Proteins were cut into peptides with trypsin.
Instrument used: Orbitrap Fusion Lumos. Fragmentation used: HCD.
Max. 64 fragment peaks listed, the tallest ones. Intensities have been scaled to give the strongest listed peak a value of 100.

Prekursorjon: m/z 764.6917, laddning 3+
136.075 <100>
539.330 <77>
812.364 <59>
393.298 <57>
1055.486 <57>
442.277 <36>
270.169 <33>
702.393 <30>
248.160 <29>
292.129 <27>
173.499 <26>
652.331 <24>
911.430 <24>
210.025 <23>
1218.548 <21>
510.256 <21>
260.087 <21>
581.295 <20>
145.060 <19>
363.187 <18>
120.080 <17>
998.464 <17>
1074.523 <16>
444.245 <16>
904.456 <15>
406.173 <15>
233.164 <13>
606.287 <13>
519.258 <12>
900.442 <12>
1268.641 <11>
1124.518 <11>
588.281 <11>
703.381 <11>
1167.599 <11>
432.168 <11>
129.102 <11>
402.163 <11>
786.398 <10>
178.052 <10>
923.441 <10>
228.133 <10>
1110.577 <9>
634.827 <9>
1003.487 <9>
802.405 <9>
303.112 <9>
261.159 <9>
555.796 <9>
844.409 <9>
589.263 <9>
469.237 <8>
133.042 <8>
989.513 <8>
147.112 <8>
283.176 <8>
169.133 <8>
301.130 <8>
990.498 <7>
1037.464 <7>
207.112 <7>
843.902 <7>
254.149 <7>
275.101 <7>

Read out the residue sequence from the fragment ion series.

The precursor ion at m/z 764.6917 carries charge 3+, so its neutral mass is 2291.053 Da.

y series, C-terminal residue first, counted from water plus a proton (19.018):
y1 147.112: +128.094 = K
y2 248.160: +101.048 = T
y3 363.187: +115.027 = D
y4 510.256: +147.069 = F
y5 581.295: +71.039 = A
y6 652.331: +71.036 = A
y7 812.364: +160.033 = C(+57.02)
y8 911.430: +99.066 = V
y9 998.464: +87.034 = S
y10 1055.486: +57.022 = G
y11 1218.548: +163.062 = Y
Remainder from the last y ion to MH+: 1073.51 = residues left unassigned

b ladder as read from the N-terminus, with a proton (1.007) as the base:
b2 292.129: +291.122 = perhaps Q + Y (order unknown)
b3 406.173: +114.044 = N
b4 519.258: +113.085 = L/I
b5 606.287: +87.029 = S
b7 802.405: +196.118 = perhaps P + V (order unknown)
b? 1003.487: +201.082 = perhaps N + S (order unknown)
b? 1074.523: +71.036 = A

Reading, N- to C-terminus: (291.122 Da)NLS(196.118 Da)(201.082 Da)AYGSVC(+57.02)AAFDTK (unresolved stretches are given as masses). Each L may be isoleucine.

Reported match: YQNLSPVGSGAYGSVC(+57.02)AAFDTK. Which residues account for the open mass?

The gap of 291.122 is YQ, calculated 291.122.
The gap of 196.118 is PV, calculated 196.121.
The gap of 201.082 is GSG, calculated 201.075.
Total: 2291.053 Da calculated, 2291.053 Da from the precursor.

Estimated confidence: 0.99
Ions assigned: 120.080 [imm F], 129.102 [y1-H2O], 133.042 [imm C(cam)], 136.075 [imm Y], 145.060 [internal GS], 147.112 [y1], 228.133 [internal NL], 248.160 [y2], 254.149 [internal PVG], 275.101 [b2-NH3], 292.129 [b2], 303.112 [internal C(+57.02)AA], 363.187 [y3], 406.173 [b3], 469.237 [internal PVGSGA], 510.256 [y4], 519.258 [b4], 581.295 [y5], 588.281 [b5-H2O], 589.263 [b5-NH3], 606.287 [b5], 652.331 [y6], 802.405 [b7], 812.364 [y7], 843.902 [y17 2+], 844.409 [y17 2+ M+1], 911.430 [y8], 998.464 [y9], 1003.487 [b10], 1037.464 [y10-H2O], 1055.486 [y10], 1074.523 [b11], 1218.548 [y11]